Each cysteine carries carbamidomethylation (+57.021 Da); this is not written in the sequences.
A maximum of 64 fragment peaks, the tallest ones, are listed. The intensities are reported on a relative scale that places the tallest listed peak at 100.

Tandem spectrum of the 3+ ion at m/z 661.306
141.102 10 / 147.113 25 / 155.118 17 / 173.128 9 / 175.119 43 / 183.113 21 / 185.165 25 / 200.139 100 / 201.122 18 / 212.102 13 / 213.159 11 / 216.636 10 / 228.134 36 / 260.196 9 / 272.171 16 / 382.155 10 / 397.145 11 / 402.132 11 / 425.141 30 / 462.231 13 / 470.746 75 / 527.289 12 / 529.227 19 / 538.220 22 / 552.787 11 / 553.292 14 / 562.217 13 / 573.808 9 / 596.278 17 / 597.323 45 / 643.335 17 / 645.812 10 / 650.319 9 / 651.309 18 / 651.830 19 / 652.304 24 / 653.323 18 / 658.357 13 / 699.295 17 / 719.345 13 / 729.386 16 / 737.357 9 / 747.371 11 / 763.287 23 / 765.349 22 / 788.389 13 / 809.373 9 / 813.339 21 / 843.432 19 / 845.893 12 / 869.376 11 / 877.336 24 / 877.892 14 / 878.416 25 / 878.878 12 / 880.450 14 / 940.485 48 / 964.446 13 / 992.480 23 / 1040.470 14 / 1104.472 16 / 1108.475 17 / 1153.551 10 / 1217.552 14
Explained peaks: 200.139: a2 | 175.119: y1 | 228.134: b2 | 425.141: internal-DDGH | 877.336: y7 | 763.287: y6 | 992.480: b9 | 765.349: b7 | 813.339: y7-CH4SO | 529.227: y4 | 699.295: y6-CH4SO | 1104.472: y9 | 553.292: b10(2+) | 1217.552: y10 | 1040.470: y9-CH4SO | 877.892: y15(2+) | 845.893: y15-CH4SO(2+) | 869.376: y15-NH3(2+) | 382.155: y6(2+) | 1153.551: y10-CH4SO | 737.357: a7
Possible peptides:
1) NIDDGHIININSM[Oxidation]CGHR (prob. 0.99)
Elemental formula: C79H128N28O28S2; Calculated monoisotopic mass: 1980.8894 Da; Bond coverage: 8 of 16; Observed mass: 1980.896 Da; Residues the ladder does not order: N1-I2, D3-I7, S12-M13, C14-H16

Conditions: Species of origin: Mus musculus. Conditions of this sample: strain: C57BL/6; material: jejunum enterocytes. enzyme=trypsin. Fragment ions were generated by HCD.